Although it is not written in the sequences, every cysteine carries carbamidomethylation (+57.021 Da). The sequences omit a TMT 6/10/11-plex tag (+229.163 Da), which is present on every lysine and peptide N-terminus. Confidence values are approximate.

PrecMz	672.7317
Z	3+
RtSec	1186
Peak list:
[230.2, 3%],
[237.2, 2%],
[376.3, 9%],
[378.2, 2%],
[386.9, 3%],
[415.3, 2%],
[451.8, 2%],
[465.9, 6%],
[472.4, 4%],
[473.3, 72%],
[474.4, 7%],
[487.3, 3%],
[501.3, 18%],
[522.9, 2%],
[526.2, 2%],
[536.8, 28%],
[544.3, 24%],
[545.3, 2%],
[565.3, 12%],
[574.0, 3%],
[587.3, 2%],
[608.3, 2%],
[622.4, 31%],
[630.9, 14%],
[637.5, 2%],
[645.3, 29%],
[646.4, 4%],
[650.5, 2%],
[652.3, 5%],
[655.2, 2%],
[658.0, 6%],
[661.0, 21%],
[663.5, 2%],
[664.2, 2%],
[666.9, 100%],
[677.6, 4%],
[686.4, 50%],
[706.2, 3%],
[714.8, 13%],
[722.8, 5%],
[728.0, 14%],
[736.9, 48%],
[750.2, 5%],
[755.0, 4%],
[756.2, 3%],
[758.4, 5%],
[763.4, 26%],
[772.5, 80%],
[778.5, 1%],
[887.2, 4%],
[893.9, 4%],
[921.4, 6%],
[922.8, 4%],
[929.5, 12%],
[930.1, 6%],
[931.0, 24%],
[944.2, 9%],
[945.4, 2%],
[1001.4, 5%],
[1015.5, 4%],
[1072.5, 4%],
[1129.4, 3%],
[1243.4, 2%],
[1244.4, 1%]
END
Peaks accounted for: y1 at 376.3, y2 at 473.3, y3 at 544.3, y4 at 645.3, y7 at 944.2, y8 at 1015.5, b1 at 587.3, b5 2+ at 465.9, b6 at 1001.4, b6 2+ at 501.3, b7 at 1072.5, b7 2+ at 536.8, b8 2+ at 565.3, b9 2+ at 622.4, b10 2+ at 686.4, b11 2+ at 736.9, y3-H2O at 526.2, b11-H2O 2+ at 728.0, b12-H2O 2+ at 763.4, b3 or b12 2+ at 772.5, precursor-H2O 3+ at 666.9, y2 isotope at 474.4, y3 isotope at 545.3, y4 isotope at 646.4, y7 isotope at 945.4
Leading candidate: KGQGTAAGNQTAPK 99%
Mass error: +0.0 ppm; Protein's organism: Mus musculus; Precursor neutral mass: 2015.173 Da

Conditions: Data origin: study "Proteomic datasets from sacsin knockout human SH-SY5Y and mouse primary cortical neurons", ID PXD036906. Biological source: Mus musculus. Digested with trypsin. Fragmentation = CID. The fragment scans are low resolution (about ±0.5 m/z).